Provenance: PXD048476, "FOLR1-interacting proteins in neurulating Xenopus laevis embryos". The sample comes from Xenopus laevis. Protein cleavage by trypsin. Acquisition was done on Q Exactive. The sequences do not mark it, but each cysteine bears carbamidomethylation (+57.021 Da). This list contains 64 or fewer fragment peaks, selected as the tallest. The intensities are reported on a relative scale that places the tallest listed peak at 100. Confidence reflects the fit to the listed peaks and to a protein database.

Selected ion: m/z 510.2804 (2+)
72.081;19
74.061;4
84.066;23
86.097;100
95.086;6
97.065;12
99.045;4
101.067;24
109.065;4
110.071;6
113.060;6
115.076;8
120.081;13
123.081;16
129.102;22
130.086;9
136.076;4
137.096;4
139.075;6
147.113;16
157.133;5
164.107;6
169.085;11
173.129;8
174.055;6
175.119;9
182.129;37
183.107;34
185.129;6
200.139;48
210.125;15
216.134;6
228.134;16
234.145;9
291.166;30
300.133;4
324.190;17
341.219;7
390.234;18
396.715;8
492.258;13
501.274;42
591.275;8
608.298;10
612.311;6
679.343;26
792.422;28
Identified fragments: [(147.11, "y1"), (234.15, "y2"), (291.17, "y3"), (390.23, "y4"), (608.30, "y5"), (679.34, "y6"), (792.42, "y7"), (396.72, "y7^2"), (228.13, "b2"), (341.22, "b3"), (129.10, "y1-18"), (130.09, "y1-17"), (216.13, "y2-18"), (591.28, "y5-17"), (210.13, "b2-18"), (324.19, "b3-17"), (612.31, "b5-18"), (200.14, "a2"), (501.27, "prec-18^2"), (157.13, "internal LA-28"), (185.13, "internal LA"), (72.08, "imm. V"), (86.10, "imm. L/I")]
Shortlist:
#1 QVLAW[Dioxidation]VGSK 90%
Calculated monoisotopic mass: 1018.5447 Da; Share of listed intensity explained: 64%; Bonds covered: 7 of 8; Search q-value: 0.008; Order taken from the database: Q1-V2